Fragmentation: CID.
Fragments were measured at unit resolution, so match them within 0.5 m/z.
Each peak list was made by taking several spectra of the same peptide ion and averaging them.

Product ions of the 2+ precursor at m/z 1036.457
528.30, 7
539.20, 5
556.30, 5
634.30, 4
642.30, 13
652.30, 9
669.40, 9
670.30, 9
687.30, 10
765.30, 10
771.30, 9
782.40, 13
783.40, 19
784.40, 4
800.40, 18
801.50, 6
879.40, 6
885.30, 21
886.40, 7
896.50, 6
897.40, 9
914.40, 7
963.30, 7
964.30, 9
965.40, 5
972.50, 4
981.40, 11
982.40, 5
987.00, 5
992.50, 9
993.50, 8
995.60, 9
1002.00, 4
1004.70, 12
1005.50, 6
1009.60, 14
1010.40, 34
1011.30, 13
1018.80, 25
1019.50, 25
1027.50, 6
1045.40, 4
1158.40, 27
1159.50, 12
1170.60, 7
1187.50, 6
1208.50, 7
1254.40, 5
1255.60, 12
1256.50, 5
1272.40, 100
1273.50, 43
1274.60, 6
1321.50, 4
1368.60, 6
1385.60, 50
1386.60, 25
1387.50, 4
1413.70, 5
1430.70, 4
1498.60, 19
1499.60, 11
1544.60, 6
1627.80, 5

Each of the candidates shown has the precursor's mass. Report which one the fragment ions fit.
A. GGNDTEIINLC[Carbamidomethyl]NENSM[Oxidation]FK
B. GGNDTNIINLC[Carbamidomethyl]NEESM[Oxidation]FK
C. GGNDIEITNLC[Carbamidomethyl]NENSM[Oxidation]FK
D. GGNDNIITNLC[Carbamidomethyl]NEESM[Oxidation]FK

Answer: A, GGNDTEIINLC[Carbamidomethyl]NENSM[Oxidation]FK. Count the b and y ions that match: 17 for A, 3 for B, 14 for C and 2 for D.

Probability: 99%
Marked peaks:
y4	528.30
y5	642.30
y6	771.30
y7	885.30
y8	1045.40
y9	1158.40
y10	1272.40
y11	1385.60
y12	1498.60
y13	1627.80
b7	687.30
b8	800.40
b9	914.40
b11	1187.50
b13	1430.70
b14	1544.60
y10-H2O	1254.40
y10-NH3	1255.60
y11-NH3	1368.60
b6-H2O	556.30
b7-H2O	669.40
b8-H2O	782.40
b8-NH3	783.40
b9-H2O	896.50
b9-NH3	897.40
b10-H2O	1009.60
b10-NH3	1010.40
b11-NH3	1170.60
b13-NH3	1413.70
b8-NH3 isotope	784.40
b8 isotope	801.50
b10-NH3 isotope	1011.30
y9 isotope	1159.50
y10-NH3 isotope	1256.50
y10 isotope	1273.50
y11 isotope	1386.60
y12 isotope	1499.60